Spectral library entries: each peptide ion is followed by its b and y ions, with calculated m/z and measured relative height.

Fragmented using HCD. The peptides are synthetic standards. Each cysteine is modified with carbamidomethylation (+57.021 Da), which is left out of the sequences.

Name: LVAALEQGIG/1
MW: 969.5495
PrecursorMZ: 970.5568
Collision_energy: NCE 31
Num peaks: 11
189.123 8 y2
213.160 23 b2
284.197 63 b3
355.234 100 b4
374.203 20 y4
468.318 33 b5
503.246 5 y5
597.361 26 b6
725.419 17 b7
782.441 47 b8
895.525 7 b9

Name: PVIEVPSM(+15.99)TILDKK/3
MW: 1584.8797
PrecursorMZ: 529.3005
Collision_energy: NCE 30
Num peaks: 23
147.113 48 y1
197.128 93 b2
275.208 57 y2
310.213 20 b3
390.235 18 y3
432.747 8 y7^2
439.255 65 b4
503.319 44 y4
524.789 100 y9^2
538.324 94 b5
574.323 55 y10^2
616.403 29 y5
638.844 18 y11^2
695.387 62 y12^2
717.451 46 y6
722.408 13 b7
744.921 21 y13^2
864.486 14 y7
869.444 7 b8
951.518 20 y8
970.491 9 b9
1048.571 69 y9
1147.639 6 y10

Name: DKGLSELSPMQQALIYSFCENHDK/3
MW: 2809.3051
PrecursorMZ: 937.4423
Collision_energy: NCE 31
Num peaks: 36
147.113 9 y1
200.103 8 y3^2
244.129 13 b2
257.124 16 y4^2
262.140 11 y2
301.151 8 b3
399.199 22 y3
414.235 18 b4
464.243 5 b9^2
475.195 3 y7^2
501.267 11 b5
513.242 25 y4
518.711 8 y8^2
529.763 3 b10^2
593.792 10 b11^2
600.243 16 y9^2
630.309 15 b6
642.284 15 y5
656.785 7 y10^2
657.822 24 b12^2
693.340 42 b13^2
743.393 32 b7
802.315 24 y6
830.425 48 b8
949.383 31 y7
990.951 5 y16^2
1034.467 3 y17^2
1036.415 67 y8
1058.519 27 b10
1186.577 19 b11
1199.479 100 y9
1312.563 44 y10
1385.673 11 b13
1425.647 23 y11
1496.684 13 y12
1498.757 12 b14

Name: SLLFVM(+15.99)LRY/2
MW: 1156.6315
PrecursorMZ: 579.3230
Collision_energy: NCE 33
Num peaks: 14
182.081 3 y1
201.123 83 b2
314.207 29 b3
338.182 6 y2
349.189 5 y5^2
422.723 7 y6^2
451.266 11 y3
461.276 4 b4
479.265 5 y7^2
598.302 35 y4
697.370 75 y5
844.439 100 y6
957.523 54 y7
976.565 1 b8

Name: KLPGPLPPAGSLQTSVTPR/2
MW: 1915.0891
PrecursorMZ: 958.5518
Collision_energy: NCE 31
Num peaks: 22
175.119 2 y1
242.186 2 b2
272.172 2 y2
373.219 1 y3
396.261 2 b4
606.397 6 b6
607.330 3 y12^2
655.857 70 y13^2
760.925 3 y15^2
788.426 1 y7
789.436 5 y16^2
837.962 100 y17^2
894.504 11 y18^2
901.510 1 y8
988.542 2 y9
1045.564 4 y10
1213.654 17 y12
1310.706 86 y13
1423.790 2 y14
1520.843 6 y15
1577.865 4 y16
1674.917 6 y17